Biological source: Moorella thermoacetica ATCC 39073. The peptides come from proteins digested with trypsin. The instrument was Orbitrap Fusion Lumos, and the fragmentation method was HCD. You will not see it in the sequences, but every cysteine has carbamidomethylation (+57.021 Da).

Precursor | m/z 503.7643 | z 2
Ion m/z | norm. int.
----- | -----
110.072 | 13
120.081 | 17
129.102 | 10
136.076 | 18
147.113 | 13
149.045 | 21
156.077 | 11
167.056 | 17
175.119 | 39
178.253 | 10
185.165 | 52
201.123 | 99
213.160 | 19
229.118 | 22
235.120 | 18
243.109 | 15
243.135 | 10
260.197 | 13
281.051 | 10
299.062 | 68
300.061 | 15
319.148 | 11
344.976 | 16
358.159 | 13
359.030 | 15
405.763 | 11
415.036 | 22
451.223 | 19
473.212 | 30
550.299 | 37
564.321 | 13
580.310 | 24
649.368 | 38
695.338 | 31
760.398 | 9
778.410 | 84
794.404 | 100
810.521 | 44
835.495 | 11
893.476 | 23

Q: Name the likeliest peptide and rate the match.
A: DIEVVFER
Confidence: 99%
Could also be: none found

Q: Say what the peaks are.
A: 175.119 = y1; 550.299 = y4; 649.368 = y5; 778.410 = y6; 229.118 = b2; 358.159 = b3; 760.398 = y6-H2O; 201.123 = a2; 120.081 = imm(F)

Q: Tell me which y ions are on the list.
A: y1, y4, y5 and y6.

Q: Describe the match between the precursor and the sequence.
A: The m/z calculates to 503.7638, so the error is +0.9 ppm.

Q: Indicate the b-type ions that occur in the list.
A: b2 and b3.

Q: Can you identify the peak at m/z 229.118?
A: The ion at m/z 229.118 is b2, corresponding to the first 2 residues (DI), charge 1+.